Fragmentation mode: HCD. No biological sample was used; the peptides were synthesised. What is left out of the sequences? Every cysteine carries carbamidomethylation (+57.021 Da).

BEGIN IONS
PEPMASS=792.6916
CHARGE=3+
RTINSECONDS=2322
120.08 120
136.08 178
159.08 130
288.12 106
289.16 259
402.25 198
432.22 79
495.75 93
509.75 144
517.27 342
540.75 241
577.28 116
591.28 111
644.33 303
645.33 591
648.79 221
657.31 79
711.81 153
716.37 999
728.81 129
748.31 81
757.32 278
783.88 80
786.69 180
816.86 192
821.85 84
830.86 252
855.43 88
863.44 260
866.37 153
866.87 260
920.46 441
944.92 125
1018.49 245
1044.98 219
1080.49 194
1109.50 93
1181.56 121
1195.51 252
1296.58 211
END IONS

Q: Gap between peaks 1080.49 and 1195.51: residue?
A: The observed gap, 115.02, agrees with the residue mass of aspartate (D), 115.03.

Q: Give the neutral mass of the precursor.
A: Mass (neutral) 2375.053 Da, computed as (m/z − 1.00728) × 3.

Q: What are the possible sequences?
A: TGESLRPNYYDCGFAQDLGGR
Confidence: confident, 99%

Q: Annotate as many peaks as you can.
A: y3 289.16, y4 402.25, y5 517.27, y6 645.33, y7 716.37, y8 863.44, y8++ 432.22, y9 920.46, y10 1080.49, y10++ 540.75, y11 1195.51, y15++ 866.87, y16++ 944.92, y18++ 1044.98, y19++ 1109.50, b2 159.08, b3 288.12, b6 644.33, b8 855.43, b9 1018.49, b9++ 509.75, b10 1181.56, b10++ 591.28, b11 1296.58, b11++ 648.79, b12++ 728.81, b13++ 757.32, b14++ 830.86, b15++ 866.37, b13-H2O++ 748.31, b14-H2O++ 821.85, precursor-H2O+++ 786.69, imm(F) 120.08, imm(Y) 136.08

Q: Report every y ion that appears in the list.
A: y3, y4, y5, y6, y7, y8, y9, y10, y11, y15, y16, y18 and y19.